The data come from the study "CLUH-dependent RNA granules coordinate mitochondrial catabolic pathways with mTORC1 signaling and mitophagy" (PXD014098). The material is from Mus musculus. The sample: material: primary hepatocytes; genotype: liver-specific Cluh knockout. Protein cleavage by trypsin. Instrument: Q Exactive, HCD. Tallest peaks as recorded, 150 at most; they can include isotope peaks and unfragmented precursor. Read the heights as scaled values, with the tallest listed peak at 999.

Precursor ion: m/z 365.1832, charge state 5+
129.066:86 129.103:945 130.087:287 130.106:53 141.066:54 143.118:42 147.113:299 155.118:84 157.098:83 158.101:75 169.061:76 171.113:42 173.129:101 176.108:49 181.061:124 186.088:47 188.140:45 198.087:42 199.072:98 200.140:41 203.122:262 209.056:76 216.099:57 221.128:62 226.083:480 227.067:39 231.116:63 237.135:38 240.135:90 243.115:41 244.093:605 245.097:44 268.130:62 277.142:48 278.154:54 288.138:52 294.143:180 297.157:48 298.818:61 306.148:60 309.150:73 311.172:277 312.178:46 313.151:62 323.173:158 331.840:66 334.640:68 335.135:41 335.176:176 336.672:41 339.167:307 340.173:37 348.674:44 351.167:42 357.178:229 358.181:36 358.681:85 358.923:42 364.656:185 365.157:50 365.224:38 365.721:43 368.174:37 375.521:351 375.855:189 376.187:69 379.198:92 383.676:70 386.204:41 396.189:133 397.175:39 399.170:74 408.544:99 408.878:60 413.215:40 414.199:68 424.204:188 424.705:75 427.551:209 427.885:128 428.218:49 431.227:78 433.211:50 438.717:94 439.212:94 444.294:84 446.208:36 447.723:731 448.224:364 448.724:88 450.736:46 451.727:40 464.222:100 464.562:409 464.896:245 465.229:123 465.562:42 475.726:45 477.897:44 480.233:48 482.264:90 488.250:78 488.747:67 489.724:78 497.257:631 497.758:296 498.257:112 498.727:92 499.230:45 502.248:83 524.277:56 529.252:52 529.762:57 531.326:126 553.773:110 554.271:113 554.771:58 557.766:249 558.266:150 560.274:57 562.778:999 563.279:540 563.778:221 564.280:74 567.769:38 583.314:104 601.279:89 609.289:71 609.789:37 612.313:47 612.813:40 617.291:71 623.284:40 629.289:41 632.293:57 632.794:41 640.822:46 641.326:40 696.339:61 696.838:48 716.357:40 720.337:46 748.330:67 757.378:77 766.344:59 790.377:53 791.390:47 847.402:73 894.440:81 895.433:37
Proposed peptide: ENLGQGVMVHRHEGMK
Chance of being right: 99%
Modifications: none
Elemental formula: C75H124N26O23S2
Matched intensity: 64%
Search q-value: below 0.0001
Protein match: Epoxide hydrolase 1 (Ephx1, Q9D379)
Position in protein: 376-391
Species: Mus musculus
Neutral mass: 1820.880 Da
Peak annotations: 562.778 y9^2+ | 129.103 y1-18 | 447.723 y7^2+ | 497.257 y8^2+ | 244.093 b2 | 563.279 y9^2+ M+1 | 226.083 b2-18 | 448.224 y7^2+ M+1 | 375.521 y9^3+ | 339.167 b3-18 | 147.113 y1 | 497.758 y8^2+ M+1 | 130.087 y1-17 | 203.122 internal-VM-28 | 357.178 b3 | 563.778 y9^2+ M+2 | 427.551 y11^3+ | 375.855 y9^3+ M+1 | 335.176 y3 | 396.189 b4-18 | 427.885 y11^3+ M+1 | 554.271 y9-18^2+ M+1 | 498.257 y8^2+ M+2 | 553.773 y9-18^2+ | 464.222 y4 | 408.544 y10^3+ | 439.212 y7-17^2+ | 438.717 y7-18^2+ | 601.279 y5 | 448.724 y7^2+ M+2 | 157.098 internal-GV | 894.440 y7 | 488.250 y8-18^2+ | 431.227 internal-HRH | 757.378 y6 | 564.280 y9^2+ M+3 | 376.187 y9^3+ M+2 | 414.199 b4 | 488.747 y8-18^2+ M+1 | 331.840 y8^3+ | 231.116 internal-VM | 298.818 y7^3+ | 696.339 y12-17^2+ | 408.878 y10^3+ M+1 | 554.771 y9-18^2+ M+2 | 216.099 a2 | 560.274 internal-HRHE | 524.277 internal-MVHR | 278.154 y2 | 130.106 y1-18 M+1 | 288.138 internal-GVM | 428.218 y11^3+ M+2 | 480.233 internal-RHEG | 696.838 y12-17^2+ M+1 | 186.088 internal-GQ | 612.313 y10^2+ | 640.822 y11^2+ | 245.097 b2 M+1 | 143.118 internal-LG-28 | 171.113 internal-LG | 386.204 a4 | 612.813 y10^2+ M+1 | 413.215 internal-NLGQ | 641.326 y11^2+ M+1 | 227.067 b2-17 | 397.175 b4-17 | 237.135 internal-VH | 368.174 internal-MVH | 340.173 b3-18 M+1 | 446.208 y4-18 | 358.181 b3 M+1